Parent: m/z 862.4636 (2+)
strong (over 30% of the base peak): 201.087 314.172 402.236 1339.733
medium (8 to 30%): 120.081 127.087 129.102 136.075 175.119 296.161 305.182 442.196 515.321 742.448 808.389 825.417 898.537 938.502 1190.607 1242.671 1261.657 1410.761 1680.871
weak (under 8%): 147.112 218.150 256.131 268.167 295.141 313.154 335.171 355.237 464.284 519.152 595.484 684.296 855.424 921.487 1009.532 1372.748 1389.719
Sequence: EALAPSQEGVNIIPSAK (prob. 99%)
Calculated mass: 1722.9152 Da | Intensity explained: 68% | Observed mass: 1722.913 Da
Ion assignments: 147.112 (y1) | 218.150 (y2) | 305.182 (y3) | 402.236 (y4) | 515.321 (y5) | 742.448 (y7) | 898.537 (y9) | 1242.671 (y12) | 1339.733 (y13) | 1410.761 (y14) | 201.087 (b2) | 314.172 (b3) | 129.102 (y1-18) | 296.161 (b3-18) | 808.389 (b8-18) | 256.131 (internal-APS) | 295.141 (internal-PSQ-18) | 313.154 (internal-PSQ) | 442.196 (internal-PSQE)

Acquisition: The specimen is from Enterobacter cloacae. Recorded for this sample: strain: ATCC 23355; material: cell lysate; extract: streptavidin enrichment of click-labelled proteins. The proteins underwent trypsin digestion. What were the spectra measured on? Q Exactive Plus. Multiply charged fragments may be listed at their singly charged m/z, since the data were charge-deconvoluted.